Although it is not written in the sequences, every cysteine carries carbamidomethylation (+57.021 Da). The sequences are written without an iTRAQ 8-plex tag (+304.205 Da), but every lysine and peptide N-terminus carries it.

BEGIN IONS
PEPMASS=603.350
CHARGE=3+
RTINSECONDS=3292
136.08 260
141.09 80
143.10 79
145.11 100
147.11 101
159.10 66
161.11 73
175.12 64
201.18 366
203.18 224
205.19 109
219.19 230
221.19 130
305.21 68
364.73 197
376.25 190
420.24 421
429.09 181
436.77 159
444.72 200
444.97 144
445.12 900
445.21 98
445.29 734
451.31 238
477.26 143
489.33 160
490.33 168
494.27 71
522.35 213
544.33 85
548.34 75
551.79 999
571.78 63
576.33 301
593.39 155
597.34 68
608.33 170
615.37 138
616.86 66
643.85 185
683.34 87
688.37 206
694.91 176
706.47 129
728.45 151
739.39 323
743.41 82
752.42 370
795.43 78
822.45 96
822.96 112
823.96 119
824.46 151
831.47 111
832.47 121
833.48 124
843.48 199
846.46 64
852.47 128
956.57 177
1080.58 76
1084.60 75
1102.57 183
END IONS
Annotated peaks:
- imm. Y, 136.08
- tag ion, 305.21
- b1, 420.24
- y1, 451.31
- b2, 477.26
- y2, 522.35
- a3, 548.34
- b3, 576.33
- y3, 593.39
- p-H2O³⁺, 597.34
- y8²⁺, 616.86
- y10²⁺, 694.91
- y4, 706.47
- b4, 739.39
- y5, 843.48
- b5, 852.47
- y6, 956.57
- b7, 1102.57
Top candidate: DGVYILDLAAK with a sodium ion in place of a proton (+21.982 Da) (unlocalised), fairly confident, 90%
Protein: ATP-citrate synthase (Acly, P16638) | Measured neutral mass: 1807.028 Da

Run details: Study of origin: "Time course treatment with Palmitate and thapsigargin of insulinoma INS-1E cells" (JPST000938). The origin of the sample is Rattus rattus. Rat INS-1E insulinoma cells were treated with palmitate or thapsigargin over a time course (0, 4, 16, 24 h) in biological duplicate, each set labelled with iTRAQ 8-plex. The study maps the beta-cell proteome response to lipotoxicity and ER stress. Sample details: material: INS-1E insulinoma cells; strain: INS-1E. Proteins were proteolysed with trypsin. Instrument: LTQ Orbitrap Velos (fragmentation by HCD).